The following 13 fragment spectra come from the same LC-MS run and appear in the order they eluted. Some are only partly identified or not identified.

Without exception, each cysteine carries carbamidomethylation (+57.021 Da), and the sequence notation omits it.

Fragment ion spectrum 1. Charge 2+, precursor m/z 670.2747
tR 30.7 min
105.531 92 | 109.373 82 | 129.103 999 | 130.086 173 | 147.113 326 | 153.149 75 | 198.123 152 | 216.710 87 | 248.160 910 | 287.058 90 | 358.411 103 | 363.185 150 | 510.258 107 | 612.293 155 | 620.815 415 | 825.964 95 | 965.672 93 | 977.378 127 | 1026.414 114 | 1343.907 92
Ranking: {"KS[Phospho]STSGSDFDTK": 0.40, "KSSTSGS[Phospho]DFDTK": 0.15, "KSSTS[Phospho]GSDFDTK": 0.15, "KSS[Phospho]TSGSDFDTK": 0.15}
Taxon: Homo sapiens
Assigned peaks (top candidate):
y1+	147.113
y2+	248.160
y3+	363.185
y4+	510.258
b9+	977.378
y1-H2O+	129.103
y1-NH3+	130.086
b2-H3PO4+	198.123

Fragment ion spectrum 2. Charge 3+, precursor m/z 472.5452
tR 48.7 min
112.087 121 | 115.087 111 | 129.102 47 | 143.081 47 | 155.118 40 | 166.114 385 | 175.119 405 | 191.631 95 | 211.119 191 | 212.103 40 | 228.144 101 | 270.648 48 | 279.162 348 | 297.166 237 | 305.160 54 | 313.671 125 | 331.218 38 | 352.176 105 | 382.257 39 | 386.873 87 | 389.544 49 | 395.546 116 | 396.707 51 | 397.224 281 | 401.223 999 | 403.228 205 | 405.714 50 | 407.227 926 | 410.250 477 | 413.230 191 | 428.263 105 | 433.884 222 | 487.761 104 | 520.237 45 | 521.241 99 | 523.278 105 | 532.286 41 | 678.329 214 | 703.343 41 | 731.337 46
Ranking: {"ARS[Phospho]LPSS[Phospho]PERR": 0.90}
Elemental formula: C51H92N20O23P2 | Taxon: Homo sapiens
Assigned peaks:
y1+	175.119
y2+	331.218
y2++	166.114
y4++	279.162
b2+	228.144
y4-NH3++	270.648
y5-H3PO4++	313.671
y7-H3PO4++	405.714
b2-NH3+	211.119
b3-H3PO4+	297.166
b4-H3PO4+	410.250
imm R-NH3	112.087

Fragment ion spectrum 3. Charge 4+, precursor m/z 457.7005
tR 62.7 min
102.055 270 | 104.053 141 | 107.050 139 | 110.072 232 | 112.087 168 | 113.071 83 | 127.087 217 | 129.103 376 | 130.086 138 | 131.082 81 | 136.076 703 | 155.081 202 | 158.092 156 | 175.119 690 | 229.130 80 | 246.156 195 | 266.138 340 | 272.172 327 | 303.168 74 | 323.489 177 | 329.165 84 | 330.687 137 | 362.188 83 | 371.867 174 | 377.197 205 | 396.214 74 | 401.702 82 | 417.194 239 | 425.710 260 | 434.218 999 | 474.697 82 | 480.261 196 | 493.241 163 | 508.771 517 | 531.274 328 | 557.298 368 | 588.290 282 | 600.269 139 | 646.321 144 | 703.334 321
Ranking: {"RGS[Phospho]KGHMNYEGPGMAR": 0.99}
Elemental formula: C71H115N26O25PS2 | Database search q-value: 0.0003 | Taxon: Homo sapiens
Assigned peaks:
y1+	175.119
y2+	246.156
y3+	377.197
y4+	434.218
y5+	531.274
y5++	266.138
y6+	588.290
b8++	474.697
y1-NH3+	158.092
y2-NH3+	229.130
y4-NH3+	417.194
b6-H3PO4++	303.168
b8-H3PO4++	425.710
b11-H3PO4++	600.269
internal-GP-CO	127.087
internal-GP	155.081
imm E	102.055
imm M	104.053
imm H	110.072
imm R-NH3	112.087
imm Y	136.076

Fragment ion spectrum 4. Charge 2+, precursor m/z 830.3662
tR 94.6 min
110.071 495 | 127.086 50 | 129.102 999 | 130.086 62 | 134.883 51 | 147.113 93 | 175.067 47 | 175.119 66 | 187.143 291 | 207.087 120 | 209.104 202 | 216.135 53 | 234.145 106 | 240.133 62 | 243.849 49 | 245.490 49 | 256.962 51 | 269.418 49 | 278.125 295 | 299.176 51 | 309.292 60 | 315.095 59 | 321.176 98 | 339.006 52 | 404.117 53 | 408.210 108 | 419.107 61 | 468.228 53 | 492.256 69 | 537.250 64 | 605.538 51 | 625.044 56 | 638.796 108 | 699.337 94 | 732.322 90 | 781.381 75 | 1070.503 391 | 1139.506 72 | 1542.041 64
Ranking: {"TIAHS[Phospho]PTSFTESSSK": 0.98}
Elemental formula: C67H107N18O29P | Taxon: Homo sapiens
Assigned peaks:
y1+	147.113
y2+	234.145
y3+	321.176
y4+	408.210
y5+	537.250
y10+	1070.503
y1-H2O+	129.102
y1-NH3+	130.086
y2-H2O+	216.135
y12-H3PO4++	638.796
b5-H3PO4+	492.256
a2+	187.143
precursor-H3PO4++	781.381
internal-AH	209.104
imm H	110.071

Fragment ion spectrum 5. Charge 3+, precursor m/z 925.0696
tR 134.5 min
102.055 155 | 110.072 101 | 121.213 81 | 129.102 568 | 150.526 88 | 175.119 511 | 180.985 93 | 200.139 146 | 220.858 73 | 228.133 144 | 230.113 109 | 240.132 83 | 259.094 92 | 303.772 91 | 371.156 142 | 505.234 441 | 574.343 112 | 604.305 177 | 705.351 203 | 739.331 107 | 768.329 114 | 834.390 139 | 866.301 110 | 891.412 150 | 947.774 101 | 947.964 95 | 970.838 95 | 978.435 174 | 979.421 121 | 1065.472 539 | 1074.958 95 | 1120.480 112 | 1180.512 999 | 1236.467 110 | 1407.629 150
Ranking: {"QTS[Phospho]NRSEPSGEINIDSSGETVGSGER": 0.45, "QTSNRS[Phospho]EPSGEINIDSSGETVGSGER": 0.30, "QTSNRSEPS[Phospho]GEINIDSSGETVGSGER": 0.10}
Taxon: Homo sapiens
Assigned peaks (top candidate):
y1+	175.119
y5+	505.234
y6+	604.305
y7+	705.351
y8+	834.390
y9+	891.412
y10+	978.435
y11+	1065.472
y12+	1180.512
y14+	1407.629
b2+	230.113
b7-NH3+	866.301
internal-IN-CO	200.139
internal-IN	228.133
internal-EPSG	371.156
imm E	102.055

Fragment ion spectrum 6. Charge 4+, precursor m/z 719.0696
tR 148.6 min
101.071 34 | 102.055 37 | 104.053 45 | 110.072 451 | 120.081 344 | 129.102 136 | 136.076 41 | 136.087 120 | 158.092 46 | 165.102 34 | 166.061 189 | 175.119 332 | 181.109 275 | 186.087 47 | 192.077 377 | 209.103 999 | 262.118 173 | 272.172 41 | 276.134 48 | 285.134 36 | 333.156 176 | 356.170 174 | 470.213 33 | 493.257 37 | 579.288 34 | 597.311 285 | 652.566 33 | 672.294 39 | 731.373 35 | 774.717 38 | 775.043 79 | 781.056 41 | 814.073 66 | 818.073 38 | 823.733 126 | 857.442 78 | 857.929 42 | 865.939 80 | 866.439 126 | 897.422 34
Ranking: {"AHFNAMFQPSS[Phospho]PTRRPGFS[Phospho]PTSHR": 0.55, "AHFNAMFQPS[Phospho]SPTRRPGFS[Phospho]PTSHR": 0.15, "AHFNAMFQPS[Phospho]S[Phospho]PTRRPGFSPTSHR": 0.10, "AHFNAMFQPSSPT[Phospho]RRPGFS[Phospho]PTSHR": 0.05}
Assigned peaks (top candidate):
y1+	175.119
y5+	597.311
b2+	209.103
b3+	356.170
b4+	470.213
b6+	672.294
y1-NH3+	158.092
a2+	181.109
internal-NA	186.087
internal-FN	262.118
internal-FQ	276.134
internal-HF	285.134
internal-FNA	333.156
imm Q	101.071
imm M	104.053
imm H	110.072
imm F	120.081

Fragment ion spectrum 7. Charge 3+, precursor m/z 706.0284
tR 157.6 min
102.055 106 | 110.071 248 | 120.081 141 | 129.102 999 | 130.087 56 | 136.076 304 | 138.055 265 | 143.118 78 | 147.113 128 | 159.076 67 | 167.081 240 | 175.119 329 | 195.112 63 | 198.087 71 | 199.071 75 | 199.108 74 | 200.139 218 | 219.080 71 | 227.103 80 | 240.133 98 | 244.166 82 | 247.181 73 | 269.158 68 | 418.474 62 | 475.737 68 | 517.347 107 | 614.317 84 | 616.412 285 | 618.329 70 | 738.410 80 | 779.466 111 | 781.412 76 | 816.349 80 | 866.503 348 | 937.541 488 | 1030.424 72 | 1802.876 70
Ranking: {"AKS[Phospho]PTPESSTIASYVTLRK": 0.65, "AKSPT[Phospho]PESSTIASYVTLRK": 0.10, "AKSPTPESS[Phospho]TIASYVTLRK": 0.05, "AKSPTPES[Phospho]STIASYVTLRK": 0.05}
Taxon: Homo sapiens
Assigned peaks (top candidate):
y1+	147.113
y4+	517.347
y5+	616.412
y6+	779.466
y7+	866.503
y8+	937.541
b2+	200.139
y1-H2O+	129.102
y1-NH3+	130.087
b3-H3PO4+	269.158
imm E	102.055
imm Y	136.076

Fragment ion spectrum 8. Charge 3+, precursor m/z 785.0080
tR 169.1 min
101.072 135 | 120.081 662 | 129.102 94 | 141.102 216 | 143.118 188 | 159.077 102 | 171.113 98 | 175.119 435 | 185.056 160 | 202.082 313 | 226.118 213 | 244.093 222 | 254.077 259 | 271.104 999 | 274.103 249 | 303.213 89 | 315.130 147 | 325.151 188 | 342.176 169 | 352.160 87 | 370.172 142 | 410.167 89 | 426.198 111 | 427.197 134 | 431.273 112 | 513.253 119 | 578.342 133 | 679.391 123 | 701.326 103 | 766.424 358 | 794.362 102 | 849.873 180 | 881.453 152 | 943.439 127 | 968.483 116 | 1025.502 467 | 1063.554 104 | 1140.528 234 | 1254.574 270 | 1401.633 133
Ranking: {"SNS[Phospho]VGIQDAFNDGSDSTFQKR": 0.99}
Elemental formula: C94H146N29O40P | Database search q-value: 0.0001 | Taxon: Homo sapiens
Assigned peaks:
y1+	175.119
y2+	303.213
y3+	431.273
y4+	578.342
y5+	679.391
y6+	766.424
y7+	881.453
y8+	968.483
y9+	1025.502
y9++	513.253
y10+	1140.528
y11+	1254.574
y12+	1401.633
y12++	701.326
y14++	794.362
y17++	943.439
b2+	202.082
y15-NH3++	849.873
b2-NH3+	185.056
b3-H3PO4+	271.104
b4-H3PO4+	370.172
b5-H3PO4+	427.197
internal-GI-CO	143.118
internal-GI	171.113
internal-QD	244.093
internal-QDA	315.130
imm Q	101.072
imm F	120.081

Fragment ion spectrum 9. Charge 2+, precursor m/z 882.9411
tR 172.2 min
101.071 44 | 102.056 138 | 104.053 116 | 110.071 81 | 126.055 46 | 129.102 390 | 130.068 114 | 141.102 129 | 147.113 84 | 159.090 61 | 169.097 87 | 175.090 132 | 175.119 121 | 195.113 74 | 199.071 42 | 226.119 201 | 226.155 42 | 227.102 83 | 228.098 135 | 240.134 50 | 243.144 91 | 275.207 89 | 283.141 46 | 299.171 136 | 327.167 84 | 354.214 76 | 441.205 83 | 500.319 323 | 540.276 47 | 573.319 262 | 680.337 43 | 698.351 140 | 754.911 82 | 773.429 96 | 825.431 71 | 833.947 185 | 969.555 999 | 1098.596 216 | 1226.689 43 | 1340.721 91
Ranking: {"SAS[Phospho]VNKEPVSLPGIMR": 0.70, "S[Phospho]ASVNKEPVSLPGIMR": 0.30}
Taxon: Homo sapiens
Assigned peaks (top candidate):
y1+	175.119
y5+	573.319
y7+	773.429
y9+	969.555
y10+	1098.596
y11+	1226.689
y12+	1340.721
y14-H3PO4++	754.911
b3-H3PO4+	228.098
b4-H3PO4+	327.167
b5-H3PO4+	441.205
b7-H3PO4+	698.351
precursor-H3PO4++	833.947
internal-EP	227.102
internal-NK	243.144
imm E	102.056
imm M	104.053

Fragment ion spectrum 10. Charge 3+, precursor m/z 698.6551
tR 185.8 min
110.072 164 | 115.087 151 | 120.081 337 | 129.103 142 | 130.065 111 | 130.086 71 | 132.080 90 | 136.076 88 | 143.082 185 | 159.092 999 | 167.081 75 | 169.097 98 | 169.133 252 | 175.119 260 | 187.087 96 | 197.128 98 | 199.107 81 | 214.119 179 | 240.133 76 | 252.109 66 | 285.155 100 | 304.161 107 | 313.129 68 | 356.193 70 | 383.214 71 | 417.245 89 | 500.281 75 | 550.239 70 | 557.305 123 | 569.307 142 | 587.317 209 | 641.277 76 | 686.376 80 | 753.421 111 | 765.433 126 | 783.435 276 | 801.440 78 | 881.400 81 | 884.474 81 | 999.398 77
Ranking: {"DGWNQNHFITPVST[Phospho]LER": 0.80, "DGWNQNHFITPVS[Phospho]TLER": 0.20}
Taxon: Homo sapiens
Assigned peaks (top candidate):
y1+	175.119
y2+	304.161
y3+	417.245
y7+	881.400
b8+	999.398
y4-H3PO4+	500.281
y5-H3PO4+	587.317
y6-H3PO4+	686.376
y7-H3PO4+	783.435
y8-H3PO4+	884.474
internal-PV-CO	169.133
internal-PV	197.128
internal-TP	199.107
internal-NH	252.109
imm H	110.072
imm F	120.081
imm W	159.092

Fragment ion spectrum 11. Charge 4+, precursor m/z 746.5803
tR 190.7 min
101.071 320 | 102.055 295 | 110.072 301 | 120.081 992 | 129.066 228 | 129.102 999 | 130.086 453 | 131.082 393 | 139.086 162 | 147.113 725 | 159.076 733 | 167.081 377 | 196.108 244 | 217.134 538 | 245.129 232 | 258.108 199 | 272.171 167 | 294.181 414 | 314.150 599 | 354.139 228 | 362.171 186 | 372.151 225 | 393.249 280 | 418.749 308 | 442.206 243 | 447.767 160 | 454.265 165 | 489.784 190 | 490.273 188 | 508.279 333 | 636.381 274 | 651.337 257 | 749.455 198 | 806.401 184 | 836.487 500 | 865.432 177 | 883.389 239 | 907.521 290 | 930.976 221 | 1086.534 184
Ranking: {"TGSGS[Phospho]PFAGNS[Phospho]PAREGEQDAASLKDVFK": 0.75, "TGS[Phospho]GSPFAGNS[Phospho]PAREGEQDAASLKDVFK": 0.15}
Taxon: Homo sapiens
Assigned peaks (top candidate):
y1+	147.113
y2+	294.181
y3+	393.249
y4+	508.279
y6+	749.455
y7+	836.487
y7++	418.749
y8+	907.521
y8++	454.265
y9++	489.784
y17++	930.976
b2+	159.076
y1-H2O+	129.102
y1-NH3+	130.086
y21-H3PO4++	1086.534
b5-H3PO4+	372.151
a2+	131.082
internal-AG	129.066
internal-PF-CO	217.134
internal-PF	245.129
internal-EQ	258.108
internal-DVF	362.171
imm Q	101.071
imm E	102.055
imm F	120.081

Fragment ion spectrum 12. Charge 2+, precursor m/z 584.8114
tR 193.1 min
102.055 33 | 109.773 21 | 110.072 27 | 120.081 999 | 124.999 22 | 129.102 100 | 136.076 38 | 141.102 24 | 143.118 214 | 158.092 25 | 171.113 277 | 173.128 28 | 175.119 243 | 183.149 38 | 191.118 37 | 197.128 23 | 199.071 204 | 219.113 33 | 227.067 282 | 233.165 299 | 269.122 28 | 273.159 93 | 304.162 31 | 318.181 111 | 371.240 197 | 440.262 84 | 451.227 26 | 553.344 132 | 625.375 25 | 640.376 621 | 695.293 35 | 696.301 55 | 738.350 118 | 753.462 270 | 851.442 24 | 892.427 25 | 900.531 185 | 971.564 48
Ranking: {"VAFISLS[Phospho]PVR": 0.99}
Elemental formula: C51H86N13O16P | Taxon: Homo sapiens
Assigned peaks:
y1+	175.119
y3+	371.240
y6+	738.350
y7+	851.442
b2+	171.113
b3+	318.181
y1-NH3+	158.092
y4-H3PO4+	440.262
y5-H3PO4+	553.344
y6-H3PO4+	640.376
y7-H3PO4+	753.462
y8-H3PO4+	900.531
y9-H3PO4+	971.564
a2+	143.118
internal-AF-CO	191.118
internal-PV	197.128
internal-AF	219.113
imm F	120.081

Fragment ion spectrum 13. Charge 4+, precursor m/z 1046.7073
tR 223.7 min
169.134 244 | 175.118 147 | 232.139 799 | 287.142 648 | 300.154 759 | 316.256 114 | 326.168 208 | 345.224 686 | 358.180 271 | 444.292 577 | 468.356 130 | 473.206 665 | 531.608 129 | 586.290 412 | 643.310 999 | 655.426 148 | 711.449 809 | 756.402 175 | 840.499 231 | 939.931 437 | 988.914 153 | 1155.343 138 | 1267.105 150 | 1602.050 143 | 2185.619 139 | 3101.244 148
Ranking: {"[Acetyl]-MLADLGLIGTIGEDDEVPVEPES[Phospho]DS[Phospho]GDEEEEGPIVLGR": 0.70, "[Acetyl]-MLADLGLIGT[Phospho]IGEDDEVPVEPESDS[Phospho]GDEEEEGPIVLGR": 0.10, "[Acetyl]-MLADLGLIGT[Phospho]IGEDDEVPVEPES[Phospho]DSGDEEEEGPIVLGR": 0.10}
Taxon: Homo sapiens
Assigned peaks (top candidate):
y1+	175.118
y2+	232.139
y3+	345.224
y4+	444.292
y7+	711.449
y8+	840.499
b2+	287.142
b3+	358.180
b4+	473.206
b5+	586.290
b6+	643.310
b7+	756.402
y18-H3PO4++	988.914
internal-LAD	300.154
internal-EVP	326.168

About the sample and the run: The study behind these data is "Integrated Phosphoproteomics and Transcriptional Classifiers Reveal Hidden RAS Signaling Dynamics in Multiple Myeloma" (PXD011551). Sample origin: Homo sapiens. Peptides were produced with trypsin as the protease. How were the spectra acquired? On Q Exactive Plus, using HCD.